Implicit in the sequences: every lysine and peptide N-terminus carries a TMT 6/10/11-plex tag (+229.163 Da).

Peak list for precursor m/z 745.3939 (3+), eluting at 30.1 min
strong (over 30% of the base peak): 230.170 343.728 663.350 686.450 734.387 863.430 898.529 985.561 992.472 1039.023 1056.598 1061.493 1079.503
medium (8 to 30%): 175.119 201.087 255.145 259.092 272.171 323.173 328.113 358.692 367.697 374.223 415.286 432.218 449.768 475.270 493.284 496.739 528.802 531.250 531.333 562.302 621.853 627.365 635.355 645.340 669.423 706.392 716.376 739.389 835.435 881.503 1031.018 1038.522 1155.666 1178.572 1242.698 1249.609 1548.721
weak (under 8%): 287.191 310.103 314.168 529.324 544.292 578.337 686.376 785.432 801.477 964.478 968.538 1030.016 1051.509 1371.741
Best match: GSTSTAEESVASPDGKPR [secure, 99%]
Monoisotopic mass: 2233.1592 Da; Precursor error: +0.3 ppm; Cleavages seen: 16 of 17; Protein: Protein immune deficiency (imd, Q7K4Z4); Protein positions: 138-155; Organism: Drosophila melanogaster; Residues the ladder does not order: G15-K16
Assigned peaks:
175.119	y1
201.087	int. AE
230.170	tag ion
255.145	y2-NH3
259.092	int. EE
272.171	y2
287.191	b1
343.728	y4++
374.223	b2
415.286	int. GK
449.768	y6++
475.270	b3
493.284	y7++
528.802	y8++
544.292	b4-H2O
562.302	b4
578.337	y9++
621.853	y10++
627.365	int. PDGK
635.355	a5
645.340	b5-H2O
663.350	b5
669.423	y4-NH3
686.376	y11++
686.450	y4
706.392	a6
716.376	b6-H2O
734.387	b6
739.389	p-H2O+++
801.477	y5
835.435	a7
863.430	b7
881.503	y6-NH3
898.529	y6
964.478	a8
968.538	y7-NH3
985.561	y7
992.472	b8
1051.509	a9
1056.598	y8
1061.493	b9-H2O
1079.503	b9
1155.666	y9
1178.572	b10
1242.698	y10
1249.609	b11
1371.741	y11
1548.721	b14

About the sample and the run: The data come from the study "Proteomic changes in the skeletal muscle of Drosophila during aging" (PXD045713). In terms of species, the sample is from Drosophila melanogaster. Conditions of this sample: run type: fraction series; strain: w1118; material: thorax (skeletal muscle), male; mixed conditions: age 1 week and 8 weeks; fraction: 2. The digestion used trypsin. Instrument used: Orbitrap Fusion. Fragmentation used: HCD.